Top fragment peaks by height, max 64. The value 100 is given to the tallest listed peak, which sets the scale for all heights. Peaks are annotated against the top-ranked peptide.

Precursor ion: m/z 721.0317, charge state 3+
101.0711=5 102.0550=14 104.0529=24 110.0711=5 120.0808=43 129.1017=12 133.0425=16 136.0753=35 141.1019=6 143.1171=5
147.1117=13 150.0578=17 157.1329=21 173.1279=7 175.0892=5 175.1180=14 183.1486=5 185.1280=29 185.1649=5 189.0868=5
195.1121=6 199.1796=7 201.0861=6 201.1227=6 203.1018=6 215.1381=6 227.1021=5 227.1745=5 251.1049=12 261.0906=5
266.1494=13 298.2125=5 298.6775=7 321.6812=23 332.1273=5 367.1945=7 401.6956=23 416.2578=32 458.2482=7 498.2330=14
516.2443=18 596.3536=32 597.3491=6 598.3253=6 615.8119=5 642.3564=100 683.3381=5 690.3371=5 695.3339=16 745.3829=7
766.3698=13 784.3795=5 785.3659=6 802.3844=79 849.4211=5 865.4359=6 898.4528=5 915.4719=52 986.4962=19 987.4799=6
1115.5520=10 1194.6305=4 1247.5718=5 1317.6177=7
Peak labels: 102.0550 -> immonium E | 104.0529 -> immonium M | 133.0425 -> immonium C(cam) | 157.1329 -> a(2) | 175.1180 -> y(1) | 185.1280 -> b(2) | 199.1796 -> LI-CO internal | 201.0861 -> EA internal | 203.1018 -> TT internal | 215.1381 -> IT internal | 227.1021 -> PE internal | 227.1745 -> LI internal | 261.0906 -> ME internal | 298.2125 -> b(3) | 321.6812 -> y(6)(2+) | 332.1273 -> AME internal | 401.6956 -> y(7)(2+) | 416.2578 -> y(4) | 458.2482 -> y(8)(2+) | 642.3564 -> y(6) | 745.3829 -> b(7) | 784.3795 -> y(7)-H2O | 785.3659 -> y(7)-NH3 | 802.3844 -> y(7) | 898.4528 -> b(9)-NH3 | 915.4719 -> y(8) | 986.4962 -> y(9) | 1115.5520 -> y(10) | 1317.6177 -> y(12)
Peptide call: ALITTNMVAMEAIC[Carbamidomethyl]PEGIAR
Probability correct: 99%
Competing matches: none
Molecular formula: C91H157N25O29S3
Monoisotopic mass: 2160.0741 Da
Taxon: Homo sapiens
Measured neutral mass: 2160.073 Da
Order not shown by the fragments: A1-L2, T4-M7, A9-M10, P15-E16, G17-A19

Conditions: Sampled organism(s): Homo sapiens. Sample details: material: colorectal tissue, microdissected cells (FFPE); clinical group: cancer. Peptides were fragmented with HCD.